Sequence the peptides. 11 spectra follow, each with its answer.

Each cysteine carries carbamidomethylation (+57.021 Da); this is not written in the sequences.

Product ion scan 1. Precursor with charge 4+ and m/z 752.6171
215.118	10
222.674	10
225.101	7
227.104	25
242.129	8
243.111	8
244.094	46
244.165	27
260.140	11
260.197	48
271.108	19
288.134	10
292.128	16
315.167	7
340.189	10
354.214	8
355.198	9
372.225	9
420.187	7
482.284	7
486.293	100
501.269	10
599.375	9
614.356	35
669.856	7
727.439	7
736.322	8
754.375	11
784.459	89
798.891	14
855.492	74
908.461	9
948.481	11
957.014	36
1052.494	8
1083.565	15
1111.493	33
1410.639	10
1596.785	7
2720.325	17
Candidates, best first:
* WTSEEALSHAWLSGDSATDHNLLPEIK (0.90)
Elemental formula: C133H199N35O45; Precursor mass error: +1.1 ppm
Annotated peaks:
- a(2), 260.140
- y(2), 260.197
- b(2), 288.134
- internal LPE, 340.189
- y(8)(2+), 482.284
- y(4), 486.293
- y(5), 599.375
- y(15)(2+), 798.891
- y(17)(2+), 948.481
- y(15), 1596.785
- y(25), 2720.325

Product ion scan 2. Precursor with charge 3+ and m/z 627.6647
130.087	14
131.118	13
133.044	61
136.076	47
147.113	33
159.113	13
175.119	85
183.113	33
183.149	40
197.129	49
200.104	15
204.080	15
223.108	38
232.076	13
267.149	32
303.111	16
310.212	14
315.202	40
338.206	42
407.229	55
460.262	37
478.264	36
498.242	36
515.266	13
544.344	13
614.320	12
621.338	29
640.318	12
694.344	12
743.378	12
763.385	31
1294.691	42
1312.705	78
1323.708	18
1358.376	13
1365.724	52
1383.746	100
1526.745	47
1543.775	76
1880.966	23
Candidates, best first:
* [Gln->pyro-Glu]-QLLCAAAIGTRPADRER (0.90)
Elemental formula: C78H133N27O25S; Precursor mass error: +1.9 ppm
Annotated peaks:
- imm C(cam), 133.044
- y(1), 175.119
- a(2), 197.129
- internal CA-CO, 204.080
- internal CA, 232.076
- internal CAA, 303.111
- a(3), 310.212
- b(3), 338.206
- y(3), 460.262
- b(4), 498.242
- y(14)(3+), 515.266
- y(11)(2+), 621.338
- b(6), 640.318
- y(6), 743.378
- y(14)-H2O(2+), 763.385
- y(12)-H2O, 1294.691
- y(12), 1312.705
- y(13)-H2O, 1365.724
- y(13), 1383.746
- y(14)-NH3, 1526.745
- y(14), 1543.775
- precursor, 1880.966

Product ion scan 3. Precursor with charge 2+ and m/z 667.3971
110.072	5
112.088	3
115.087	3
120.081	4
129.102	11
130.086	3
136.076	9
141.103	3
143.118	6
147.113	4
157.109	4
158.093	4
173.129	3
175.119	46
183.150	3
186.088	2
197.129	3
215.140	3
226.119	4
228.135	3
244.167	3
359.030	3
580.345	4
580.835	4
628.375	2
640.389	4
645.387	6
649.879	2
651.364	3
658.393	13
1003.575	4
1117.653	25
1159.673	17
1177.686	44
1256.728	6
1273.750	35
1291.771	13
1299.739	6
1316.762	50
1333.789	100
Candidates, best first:
* RIAWTVLYRR (0.90)
Elemental formula: C62H100N20O13; Precursor mass error: +1.3 ppm
Annotated peaks:
- imm R-NH3, 112.088
- imm Y, 136.076
- y(1)-H2O, 157.109
- y(1)-NH3, 158.093
- y(1), 175.119
- b(9)(2+), 580.345
- y(9)-NH3(2+), 580.835
- precursor-H2O(2+), 658.393
- b(8), 1003.575
- b(9), 1159.673
- y(9), 1177.686
- precursor, 1333.789

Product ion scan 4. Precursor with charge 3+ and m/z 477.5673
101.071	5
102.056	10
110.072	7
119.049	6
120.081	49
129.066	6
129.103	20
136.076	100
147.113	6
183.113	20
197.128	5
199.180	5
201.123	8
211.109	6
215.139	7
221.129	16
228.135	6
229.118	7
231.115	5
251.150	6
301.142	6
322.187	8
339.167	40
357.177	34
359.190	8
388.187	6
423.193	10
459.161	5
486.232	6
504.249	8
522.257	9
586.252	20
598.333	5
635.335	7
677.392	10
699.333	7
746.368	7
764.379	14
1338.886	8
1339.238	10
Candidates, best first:
* EVQFVELYM[Oxidation]EK (0.99)
Elemental formula: C65H99N13O21S; Precursor mass error: +0.1 ppm
Annotated peaks:
- imm Q, 101.071
- a(1), 102.056
- imm F, 120.081
- y(1)-H2O, 129.103
- imm Y, 136.076
- y(1), 147.113
- a(2), 201.123
- b(2)-H2O, 211.109
- internal VQ, 228.135
- b(2), 229.118
- b(3)-H2O, 339.167
- b(3), 357.177
- y(3)-CH4SO, 359.190
- y(3), 423.193
- b(4)-H2O, 486.232
- b(4), 504.249
- y(4)-CH4SO, 522.257
- y(4), 586.252
- y(5)-CH4SO, 635.335
- y(5), 699.333
- y(6)-CH4SO, 764.379

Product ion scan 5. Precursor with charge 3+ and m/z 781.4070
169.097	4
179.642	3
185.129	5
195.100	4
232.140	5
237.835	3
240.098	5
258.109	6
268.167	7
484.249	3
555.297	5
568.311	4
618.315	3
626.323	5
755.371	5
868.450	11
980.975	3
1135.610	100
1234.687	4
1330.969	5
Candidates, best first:
* ALEQLGFADYVPAVLEAAAEHK (0.90)
Elemental formula: C107H164N26O33; Precursor mass error: +1.6 ppm
Annotated peaks:
- internal PA, 169.097
- b(2), 185.129
- internal EQ-H2O, 240.098
- internal EQ, 258.109
- internal VPA, 268.167
- y(4), 484.249
- y(5), 555.297
- y(11)(2+), 568.311
- y(6), 626.323
- y(7), 755.371
- y(8), 868.450
- y(11), 1135.610
- y(12), 1234.687

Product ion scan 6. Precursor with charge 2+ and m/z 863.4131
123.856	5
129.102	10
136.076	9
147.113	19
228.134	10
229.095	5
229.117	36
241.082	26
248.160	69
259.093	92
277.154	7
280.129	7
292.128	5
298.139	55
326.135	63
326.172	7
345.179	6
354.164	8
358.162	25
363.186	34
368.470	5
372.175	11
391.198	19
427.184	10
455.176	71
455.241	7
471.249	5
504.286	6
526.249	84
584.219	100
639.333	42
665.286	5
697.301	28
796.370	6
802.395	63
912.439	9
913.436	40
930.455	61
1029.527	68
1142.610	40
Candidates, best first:
* [Gln->pyro-Glu]-QDVEELVQYIYDTK (0.99)
Elemental formula: C78H116N16O28; Precursor mass error: -1.7 ppm
Annotated peaks:
- y(1)-H2O, 129.102
- imm Y, 136.076
- y(1), 147.113
- internal VQ, 228.134
- internal VE, 229.117
- internal EE-H2O, 241.082
- y(2), 248.160
- internal EE, 259.093
- internal YI, 277.154
- internal QY, 292.128
- a(3), 298.139
- b(3), 326.135
- y(3)-H2O, 345.179
- internal EEL-H2O, 354.164
- internal VEE, 358.162
- y(3), 363.186
- internal EEL, 372.175
- internal VQY, 391.198
- a(4), 427.184
- b(4), 455.176
- y(4), 526.249
- b(5), 584.219
- y(5), 639.333
- b(6), 697.301
- b(7), 796.370
- y(6), 802.395
- y(7)-H2O, 912.439
- y(7)-NH3, 913.436
- y(7), 930.455
- y(8), 1029.527
- y(9), 1142.610

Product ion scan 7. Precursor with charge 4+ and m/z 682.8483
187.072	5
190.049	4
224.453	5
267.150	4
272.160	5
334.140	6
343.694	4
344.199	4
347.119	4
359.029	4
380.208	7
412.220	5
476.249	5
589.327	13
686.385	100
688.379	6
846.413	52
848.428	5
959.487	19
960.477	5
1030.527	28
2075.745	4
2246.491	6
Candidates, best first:
* TAVYLASAAAGEFFADIALCPLEATR (0.90)
Elemental formula: C123H190N30O38S; Precursor mass error: +2.3 ppm
Annotated peaks:
- internal GE, 187.072
- b(3), 272.160
- internal GEF, 334.140
- y(6)(2+), 343.694
- y(4), 476.249
- y(5), 589.327
- y(6), 686.385
- b(7)-H2O, 688.379
- y(7), 846.413
- y(8), 959.487
- y(9), 1030.527

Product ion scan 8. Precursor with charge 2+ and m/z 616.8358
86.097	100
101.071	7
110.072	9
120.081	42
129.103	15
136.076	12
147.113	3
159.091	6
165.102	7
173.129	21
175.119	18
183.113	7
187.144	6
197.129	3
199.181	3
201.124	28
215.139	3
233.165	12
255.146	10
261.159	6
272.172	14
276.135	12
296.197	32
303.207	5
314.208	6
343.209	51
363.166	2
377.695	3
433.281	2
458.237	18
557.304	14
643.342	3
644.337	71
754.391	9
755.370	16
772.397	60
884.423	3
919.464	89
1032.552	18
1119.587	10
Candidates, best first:
* LSIFQSVDAPR (0.99)
Elemental formula: C55H89N15O17; Precursor mass error: +0.8 ppm
Annotated peaks:
- imm L/I, 86.097
- imm Q, 101.071
- imm F, 120.081
- a(2), 173.129
- y(1), 175.119
- b(2)-H2O, 183.113
- b(2), 201.124
- internal IF-CO, 233.165
- y(2)-NH3, 255.146
- internal IF, 261.159
- y(2), 272.172
- internal FQ, 276.135
- b(3)-H2O, 296.197
- b(3), 314.208
- y(3), 343.209
- internal FQS, 363.166
- y(7)-H2O(2+), 377.695
- y(4), 458.237
- y(5), 557.304
- y(6), 644.337
- y(7)-H2O, 754.391
- y(7)-NH3, 755.370
- y(7), 772.397
- y(8), 919.464
- y(9), 1032.552
- y(10), 1119.587

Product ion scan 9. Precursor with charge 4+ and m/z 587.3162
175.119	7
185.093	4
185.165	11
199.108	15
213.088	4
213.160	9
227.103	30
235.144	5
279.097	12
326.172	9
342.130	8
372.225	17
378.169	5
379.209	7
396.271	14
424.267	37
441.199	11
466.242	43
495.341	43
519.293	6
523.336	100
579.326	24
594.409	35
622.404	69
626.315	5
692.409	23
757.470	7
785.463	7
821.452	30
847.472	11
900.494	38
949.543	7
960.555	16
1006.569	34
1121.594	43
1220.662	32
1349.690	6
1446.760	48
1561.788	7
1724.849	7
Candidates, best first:
* RGPLVVYDPEVDGKELISGFR (0.99)
Elemental formula: C106H168N28O32; Precursor mass error: -1.0 ppm
Annotated peaks:
- y(1), 175.119
- internal DP-CO, 185.093
- internal LV-CO, 185.165
- internal PE-CO, 199.108
- internal DP, 213.088
- internal LV, 213.160
- internal PE, 227.103
- internal YD, 279.097
- internal PEV, 326.172
- internal DPE, 342.130
- internal VYD, 378.169
- y(3), 379.209
- a(4), 396.271
- b(4), 424.267
- internal DPEV, 441.199
- y(4), 466.242
- a(5), 495.341
- b(5), 523.336
- y(5), 579.326
- a(6), 594.409
- b(6), 622.404
- internal PEVDGK, 626.315
- y(6), 692.409
- a(7), 757.470
- b(7), 785.463
- y(7), 821.452
- b(8), 900.494
- y(8), 949.543
- y(9), 1006.569
- y(10), 1121.594
- y(11), 1220.662
- y(13), 1446.760
- y(14), 1561.788
- y(15), 1724.849

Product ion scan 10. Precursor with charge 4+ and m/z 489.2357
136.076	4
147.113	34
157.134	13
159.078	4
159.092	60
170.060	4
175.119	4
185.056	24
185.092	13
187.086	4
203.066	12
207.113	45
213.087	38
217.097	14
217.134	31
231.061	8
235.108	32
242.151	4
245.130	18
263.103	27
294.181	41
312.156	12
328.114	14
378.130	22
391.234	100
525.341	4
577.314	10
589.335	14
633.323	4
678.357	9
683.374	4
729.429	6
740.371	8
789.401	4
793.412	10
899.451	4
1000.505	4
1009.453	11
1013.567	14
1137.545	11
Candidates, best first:
* FDDPDVKKDTDTWPFK (0.99)
Elemental formula: C90H128N20O29; Precursor mass error: -1.0 ppm
Annotated peaks:
- y(1), 147.113
- imm W, 159.092
- internal DP-CO, 185.092
- internal DD-CO, 203.066
- internal DP, 213.087
- internal PF-CO, 217.134
- internal DD, 231.061
- a(2), 235.108
- internal PF, 245.130
- b(2), 263.103
- y(2), 294.181
- internal PDV, 312.156
- internal DDP, 328.114
- b(3), 378.130
- y(3), 391.234
- y(4), 577.314
- y(10)(2+), 633.323
- y(5), 678.357
- internal PDVKKD, 683.374
- y(12)(2+), 740.371
- y(8), 1009.453
- y(9), 1137.545

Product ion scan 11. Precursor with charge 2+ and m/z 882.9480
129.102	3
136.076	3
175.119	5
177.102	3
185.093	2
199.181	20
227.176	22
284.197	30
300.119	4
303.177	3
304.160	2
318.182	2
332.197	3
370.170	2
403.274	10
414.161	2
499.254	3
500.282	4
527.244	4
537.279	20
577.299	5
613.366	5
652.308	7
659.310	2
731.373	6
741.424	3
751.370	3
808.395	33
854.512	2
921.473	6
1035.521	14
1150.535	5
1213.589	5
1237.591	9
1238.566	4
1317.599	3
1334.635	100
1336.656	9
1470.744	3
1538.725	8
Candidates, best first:
* ILGFPSDNLGVDAYGAR (0.99)
Elemental formula: C79H121N21O25; Precursor mass error: -1.6 ppm
Annotated peaks:
- imm Y, 136.076
- y(1), 175.119
- internal PS, 185.093
- a(2), 199.181
- b(2), 227.176
- b(3), 284.197
- internal PSD, 300.119
- y(3), 303.177
- internal LGF, 318.182
- internal PSDN, 414.161
- internal PSDNL, 527.244
- y(5), 537.279
- y(6), 652.308
- y(13)-NH3(2+), 659.310
- y(7), 751.370
- y(8), 808.395
- y(9), 921.473
- y(10), 1035.521
- y(12), 1237.591
- y(13)-NH3, 1317.599
- y(13), 1334.635
- y(15), 1538.725

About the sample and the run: Source species: Verticillium dahliae JR2. Enzyme used for proteolysis: trypsin. Spectra from Q Exactive HF. Charge deconvolution was applied to those fragments whose charge was readable.